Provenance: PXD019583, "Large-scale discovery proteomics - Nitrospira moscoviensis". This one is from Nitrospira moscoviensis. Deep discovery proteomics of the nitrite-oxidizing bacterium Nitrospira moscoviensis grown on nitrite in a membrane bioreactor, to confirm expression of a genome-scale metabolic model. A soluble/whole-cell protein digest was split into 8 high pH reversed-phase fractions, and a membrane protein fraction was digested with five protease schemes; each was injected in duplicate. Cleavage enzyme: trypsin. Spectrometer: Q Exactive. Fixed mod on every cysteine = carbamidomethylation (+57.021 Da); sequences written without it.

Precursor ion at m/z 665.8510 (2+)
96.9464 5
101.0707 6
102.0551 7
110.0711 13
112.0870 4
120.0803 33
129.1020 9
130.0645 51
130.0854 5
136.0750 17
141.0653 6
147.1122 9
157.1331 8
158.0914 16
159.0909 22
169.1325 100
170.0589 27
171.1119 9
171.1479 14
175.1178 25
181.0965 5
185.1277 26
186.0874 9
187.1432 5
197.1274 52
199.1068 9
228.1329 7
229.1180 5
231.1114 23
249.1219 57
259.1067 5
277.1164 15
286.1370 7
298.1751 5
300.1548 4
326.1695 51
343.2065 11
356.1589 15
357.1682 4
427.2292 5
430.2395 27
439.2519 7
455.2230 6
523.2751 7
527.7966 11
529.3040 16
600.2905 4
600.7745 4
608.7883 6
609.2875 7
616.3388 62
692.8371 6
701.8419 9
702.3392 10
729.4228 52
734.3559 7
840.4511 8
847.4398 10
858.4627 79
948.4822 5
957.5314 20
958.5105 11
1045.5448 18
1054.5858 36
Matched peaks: {"y1 +R": 175.12, "y3 +PA": 343.21, "y4 +S": 430.24, "y5 +V": 529.30, "y6 +S": 616.34, "y7 +L": 729.42, "y8 +E": 858.46, "y9 +V": 957.53, "y10 +P": 1054.59, "y10^2+": 527.80, "b2 +EF": 277.12, "y1-NH3": 158.09, "y8-H2O": 840.45, "b2-H2O": 259.11, "b3-H2O": 356.16, "b4-H2O": 455.22, "a1": 102.06, "a2": 249.12, "internal PV-CO": 169.13, "internal PV": 197.13, "internal VE": 229.12, "internal PVE": 326.17, "internal PVEL": 439.25, "immonium R-NH3": 112.09, "immonium F": 120.08}
Best candidate: EFPVELSVSPAR, 99%
Molecular formula: C60H95N15O19
Calculated mass: 1329.6929 Da
Mass error: -4.1 ppm
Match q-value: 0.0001
Taxon: Nitrospira moscoviensis
Observed mass: 1329.687 Da
Order not fixed by the main ion series: E1-F2, P10-A11